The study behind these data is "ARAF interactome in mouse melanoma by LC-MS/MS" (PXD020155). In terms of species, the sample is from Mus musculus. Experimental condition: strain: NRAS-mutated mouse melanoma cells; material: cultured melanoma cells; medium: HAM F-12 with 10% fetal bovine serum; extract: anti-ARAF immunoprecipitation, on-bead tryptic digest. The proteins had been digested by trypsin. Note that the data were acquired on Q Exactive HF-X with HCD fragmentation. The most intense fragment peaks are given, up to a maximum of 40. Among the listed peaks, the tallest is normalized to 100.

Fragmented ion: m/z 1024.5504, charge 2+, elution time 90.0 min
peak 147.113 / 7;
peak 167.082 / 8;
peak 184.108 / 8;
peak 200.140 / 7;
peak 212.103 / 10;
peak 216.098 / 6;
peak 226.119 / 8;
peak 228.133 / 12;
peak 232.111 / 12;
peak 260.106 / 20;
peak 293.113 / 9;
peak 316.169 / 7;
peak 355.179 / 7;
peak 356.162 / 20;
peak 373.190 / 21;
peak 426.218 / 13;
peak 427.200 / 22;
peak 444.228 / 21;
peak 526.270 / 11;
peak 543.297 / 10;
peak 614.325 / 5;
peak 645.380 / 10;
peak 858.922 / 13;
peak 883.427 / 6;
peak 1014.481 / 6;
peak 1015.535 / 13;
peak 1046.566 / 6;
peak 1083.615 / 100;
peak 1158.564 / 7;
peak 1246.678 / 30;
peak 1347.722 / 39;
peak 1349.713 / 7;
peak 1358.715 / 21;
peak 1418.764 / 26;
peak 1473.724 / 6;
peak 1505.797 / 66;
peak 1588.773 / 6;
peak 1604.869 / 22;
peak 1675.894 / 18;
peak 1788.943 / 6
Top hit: QMLAVSATYPEVLANALTR
Confidence in the match: high
Elemental formula: C90H150N24O28S; Calculated mass: 2047.0772 Da; Explained intensity: 73%; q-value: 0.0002
Explained peaks: 232.111 [a(2)], 260.106 [b(2)], 316.169 [int MLA], 355.179 [b(3)-H2O], 356.162 [b(3)-NH3], 373.190 [b(3)], 426.218 [b(4)-H2O], 427.200 [b(4)-NH3], 444.228 [b(4)], 526.270 [b(5)-NH3], 543.297 [b(5)], 1015.535 [parent-H2O++], 1083.615 [y(10)], 1246.678 [y(11)], 1347.722 [y(12)], 1418.764 [y(13)], 1505.797 [y(14)], 1604.869 [y(15)], 1675.894 [y(16)]